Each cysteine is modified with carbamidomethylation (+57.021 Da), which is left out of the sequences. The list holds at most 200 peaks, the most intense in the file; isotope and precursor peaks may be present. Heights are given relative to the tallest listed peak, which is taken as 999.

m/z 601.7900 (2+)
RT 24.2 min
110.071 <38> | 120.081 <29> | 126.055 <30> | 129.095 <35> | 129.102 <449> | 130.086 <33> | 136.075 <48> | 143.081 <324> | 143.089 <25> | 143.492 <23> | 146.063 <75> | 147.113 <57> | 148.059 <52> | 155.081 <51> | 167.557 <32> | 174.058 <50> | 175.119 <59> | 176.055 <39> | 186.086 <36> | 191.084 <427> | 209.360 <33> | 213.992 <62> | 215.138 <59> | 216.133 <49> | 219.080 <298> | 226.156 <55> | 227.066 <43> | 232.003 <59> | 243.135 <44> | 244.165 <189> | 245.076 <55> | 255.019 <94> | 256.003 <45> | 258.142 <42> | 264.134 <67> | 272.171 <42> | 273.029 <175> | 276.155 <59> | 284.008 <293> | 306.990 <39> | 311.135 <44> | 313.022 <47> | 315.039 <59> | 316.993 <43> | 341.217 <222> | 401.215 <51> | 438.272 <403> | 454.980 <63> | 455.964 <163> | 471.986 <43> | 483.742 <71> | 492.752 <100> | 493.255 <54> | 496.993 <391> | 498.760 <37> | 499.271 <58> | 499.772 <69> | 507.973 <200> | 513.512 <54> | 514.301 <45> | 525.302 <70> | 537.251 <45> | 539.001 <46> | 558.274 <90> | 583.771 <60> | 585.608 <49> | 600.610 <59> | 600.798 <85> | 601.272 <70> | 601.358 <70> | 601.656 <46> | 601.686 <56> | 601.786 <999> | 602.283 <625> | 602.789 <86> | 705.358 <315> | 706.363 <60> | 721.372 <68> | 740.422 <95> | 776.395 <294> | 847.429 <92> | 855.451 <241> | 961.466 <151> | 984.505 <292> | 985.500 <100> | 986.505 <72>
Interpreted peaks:
147.113 → y1
244.165 → y2
341.217 → y3
438.272 → y4
525.302 → y5
740.422 → y7
855.451 → y8
984.505 → y9
492.752 → y9^2+
558.274 → y10^2+
219.080 → b2
129.102 → y1-18
130.086 → y1-17
226.156 → y2-18
483.742 → y9-18^2+
191.084 → a2
601.786 → p^2+
493.255 → y9^2+ iso1
602.283 → p^2+ iso1
602.789 → p^2+ iso2
Hits:
1. SMEDSKSPPPK	confident
Formula: C50H83N13O19S; Calculated monoisotopic mass: 1201.5649 Da; Error: +0.5 ppm; Matched intensity: 48%; Source protein: Regulation of nuclear pre-mRNA domain-containing protein 1B (RPRD1B, Q9NQG5); Species: Homo sapiens; Observed mass: 1201.565 Da

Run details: Species of origin: Homo sapiens. Fragmentation was done with HCD.